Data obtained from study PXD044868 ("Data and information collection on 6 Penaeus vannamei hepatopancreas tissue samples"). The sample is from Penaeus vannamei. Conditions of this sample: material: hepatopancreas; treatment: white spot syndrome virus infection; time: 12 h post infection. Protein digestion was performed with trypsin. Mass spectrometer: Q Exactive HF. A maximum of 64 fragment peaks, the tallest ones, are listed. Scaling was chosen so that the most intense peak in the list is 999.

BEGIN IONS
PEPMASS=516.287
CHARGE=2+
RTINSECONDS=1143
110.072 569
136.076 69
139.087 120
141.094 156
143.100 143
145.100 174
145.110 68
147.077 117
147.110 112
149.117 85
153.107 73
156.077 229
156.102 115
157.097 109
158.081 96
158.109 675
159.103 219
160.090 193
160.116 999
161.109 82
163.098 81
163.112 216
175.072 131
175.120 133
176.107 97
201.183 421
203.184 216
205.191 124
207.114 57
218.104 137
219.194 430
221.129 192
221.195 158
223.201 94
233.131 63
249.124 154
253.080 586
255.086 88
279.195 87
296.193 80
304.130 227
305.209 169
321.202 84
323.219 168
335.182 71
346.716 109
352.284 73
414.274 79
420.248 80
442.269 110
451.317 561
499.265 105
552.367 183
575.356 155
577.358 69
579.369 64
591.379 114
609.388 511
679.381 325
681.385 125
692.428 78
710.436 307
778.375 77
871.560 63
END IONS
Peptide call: SSFTGTK[+304.2054], probability 99%
Modified residues: an iTRAQ 8-plex tag on K7
Molecular formula: C38[13C]7H74N11[15N]O15
Theoretical neutral mass: 1030.5602 Da
Intensity explained: 20%
Cleavages seen: 5 of 6
Neutral mass: 1030.559 Da
Stretches of unproven order: none
What each peak is:
mz,ion
451.317,y1
609.388,y3
710.436,y4
304.130,b3-18
552.367,y2
175.072,b2
147.077,a2
591.379,y3-18
346.716,y4-18(2+)
420.248,y5-18(2+)
692.428,y4-18